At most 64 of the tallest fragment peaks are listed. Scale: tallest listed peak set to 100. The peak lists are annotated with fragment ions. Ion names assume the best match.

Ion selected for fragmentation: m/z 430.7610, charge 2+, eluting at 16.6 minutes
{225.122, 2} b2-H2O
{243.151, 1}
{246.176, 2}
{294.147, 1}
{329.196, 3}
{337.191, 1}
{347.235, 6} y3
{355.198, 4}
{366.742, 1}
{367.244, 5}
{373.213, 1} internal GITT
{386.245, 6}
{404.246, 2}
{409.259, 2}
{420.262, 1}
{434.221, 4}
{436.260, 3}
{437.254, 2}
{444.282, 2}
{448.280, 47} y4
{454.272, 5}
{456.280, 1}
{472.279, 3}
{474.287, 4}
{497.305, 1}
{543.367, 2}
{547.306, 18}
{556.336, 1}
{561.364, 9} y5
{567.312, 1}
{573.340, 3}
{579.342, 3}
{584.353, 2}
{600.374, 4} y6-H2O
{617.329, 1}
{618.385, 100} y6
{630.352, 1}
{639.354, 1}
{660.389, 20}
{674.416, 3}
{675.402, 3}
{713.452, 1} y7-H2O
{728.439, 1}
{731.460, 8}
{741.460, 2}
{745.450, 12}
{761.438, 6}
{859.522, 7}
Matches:
* ELGITTVK: 0.99
Mods: none; Chemical formula: C38H69N9O13; Calculated monoisotopic mass: 859.5015 Da; Precursor mass error: +6.9 ppm; Bond coverage: 4 of 7; Precursor neutral mass: 859.507 Da; Residues whose order the peaks leave open: E1-L2, T6-K8

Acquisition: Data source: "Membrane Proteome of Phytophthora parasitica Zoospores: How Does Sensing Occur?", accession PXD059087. Biological source: Phytophthora nicotianae. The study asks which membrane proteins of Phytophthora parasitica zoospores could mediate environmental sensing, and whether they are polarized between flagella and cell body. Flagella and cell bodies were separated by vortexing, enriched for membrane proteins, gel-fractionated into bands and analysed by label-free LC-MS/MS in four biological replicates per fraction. Sample conditions: material: zoospore flagella membrane fraction; time: zoospore stage; medium: V8 liquid medium, then 2% water agar for 7 days, zoospores released in water; extract: membrane-enriched (Mem-PER), SDS-PAGE gel band in-gel tryptic digest. The enzyme used for digestion was trypsin. Acquisition instrument: timsTOF Pro.